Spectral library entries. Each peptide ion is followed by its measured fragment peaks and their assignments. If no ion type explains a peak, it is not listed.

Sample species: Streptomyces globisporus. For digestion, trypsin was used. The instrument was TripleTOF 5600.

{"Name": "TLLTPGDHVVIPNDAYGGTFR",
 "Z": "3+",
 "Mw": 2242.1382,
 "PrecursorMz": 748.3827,
 "data": [[187.146, 100.0, "a2"], [215.140, 60.6, "b2"], [1097.507, 50.1, "y10"], [86.098, 27.4, "imm(L/I)"], [771.370, 21.2, "y7"], [537.277, 20.4, "y5"], [700.348, 19.8, "y6"], [907.932, 18.9, "y17^2"], [1210.591, 15.5, "y11"], [1309.646, 14.1, "y12"], [327.129, 13.4, "internal PND"], [328.225, 10.7, "b3"], [549.251, 10.7, "y10^2"], [1015.013, 10.5, "y19^2"], [407.167, 10.3, "internal PGDH"], [1146.673, 9.7, "b11"], [70.068, 9.7, "imm(P)"], [110.072, 8.9, "imm(H)"], [175.121, 8.4, "y1"], [1033.555, 8.2, "b10"], [429.273, 8.1, "b4"], [886.415, 7.3, "y8"], [1408.727, 7.0, "y13"], [958.460, 6.4, "y18^2"], [1796.888, 6.2, "y17-H2O"], [212.106, 6.1, "internal PN"], [1006.000, 5.8, "y19-H2O^2"], [1000.432, 5.7, "y9"]]}
Confidence: near certain, 99%

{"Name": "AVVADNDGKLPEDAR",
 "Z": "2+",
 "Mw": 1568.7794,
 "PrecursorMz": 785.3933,
 "data": [[246.156, 100.0, "y2"], [171.113, 48.7, "b2"], [700.367, 47.0, "y6"], [587.274, 45.5, "y5"], [1300.590, 42.5, "y12"], [700.348, 31.0, "y13^2"], [885.474, 28.0, "y8"], [175.118, 23.0, "y1"], [983.507, 23.0, "b10"], [270.181, 19.1, "b3"], [1229.560, 17.4, "y11"], [1000.492, 15.6, "y9"], [1114.537, 14.8, "y10"], [1324.635, 12.2, "b13"], [983.468, 11.9, "y9-NH3"], [1399.683, 10.9, "y13"], [615.294, 8.9, "y11^2"], [72.079, 8.3, "imm(V)"], [1381.665, 6.8, "y13-H2O"], [1498.729, 6.5, "y14"], [361.184, 6.2, "y3"], [982.481, 5.5, "y9-H2O"]]}
Confidence: near certain, 99%